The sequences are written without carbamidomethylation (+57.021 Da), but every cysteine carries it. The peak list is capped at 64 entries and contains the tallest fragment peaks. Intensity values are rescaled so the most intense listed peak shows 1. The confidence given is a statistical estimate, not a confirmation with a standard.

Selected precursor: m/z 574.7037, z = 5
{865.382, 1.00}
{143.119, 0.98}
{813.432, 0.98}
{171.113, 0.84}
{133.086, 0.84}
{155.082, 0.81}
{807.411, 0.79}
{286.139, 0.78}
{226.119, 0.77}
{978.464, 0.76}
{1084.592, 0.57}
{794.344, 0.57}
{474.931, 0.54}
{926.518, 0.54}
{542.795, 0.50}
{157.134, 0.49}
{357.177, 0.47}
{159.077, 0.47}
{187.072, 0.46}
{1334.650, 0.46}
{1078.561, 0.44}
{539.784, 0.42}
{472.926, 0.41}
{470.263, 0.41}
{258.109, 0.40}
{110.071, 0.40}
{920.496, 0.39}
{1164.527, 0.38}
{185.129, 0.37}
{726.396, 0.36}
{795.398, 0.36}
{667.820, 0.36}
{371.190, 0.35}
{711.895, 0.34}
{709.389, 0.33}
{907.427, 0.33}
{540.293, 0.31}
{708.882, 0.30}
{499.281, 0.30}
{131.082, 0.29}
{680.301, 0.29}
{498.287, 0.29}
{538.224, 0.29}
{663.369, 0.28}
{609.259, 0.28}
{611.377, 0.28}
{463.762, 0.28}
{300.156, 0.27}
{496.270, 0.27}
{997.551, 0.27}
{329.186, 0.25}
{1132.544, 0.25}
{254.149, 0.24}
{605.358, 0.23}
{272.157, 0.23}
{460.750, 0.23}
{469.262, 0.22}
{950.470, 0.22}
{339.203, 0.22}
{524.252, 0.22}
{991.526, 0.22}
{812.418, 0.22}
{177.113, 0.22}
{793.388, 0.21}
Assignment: VADALANAAGHLDDLPGALSALSDLHAHK[Label:13C(6)]
ID confidence: 99%
Lower-ranked matches: none found
Theoretical neutral mass: 2868.4825 Da
Error: -0.1 ppm
Intensity explained: 46%
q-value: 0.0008
Peak labels: 143.12 a2; 813.43 y7; 171.11 b2; 286.14 b3; 226.12 int. PGA; 1084.59 y10; 474.93 y14 3+; 926.52 y8; 542.80 y10 2+; 357.18 b4; 1334.65 b14; 470.26 b5; 258.11 int. ADA; 110.07 imm H; 726.40 y6; 667.82 b14 2+; 371.19 int. ADAL; 711.90 y14 2+; 499.28 y9 2+; 498.29 y4; 663.37 y13 2+; 611.38 y5; 463.76 y8 2+; 300.16 int. DAL; 997.55 y9; 339.20 int. LPGA

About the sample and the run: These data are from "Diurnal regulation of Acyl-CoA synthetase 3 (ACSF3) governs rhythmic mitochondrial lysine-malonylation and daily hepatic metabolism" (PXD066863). Species of origin: Mus musculus. Conditions of this sample: material: liver; genotype: Acsf3 knockdown (sh-Acsf3); time: 21 hour; extract: anti-malonyl-lysine antibody enrichment; spike-in: heavy SILAC liver reference mix. The enzyme used for digestion was trypsin. Mass spectrometer Orbitrap Exploris 480, fragmentation HCD.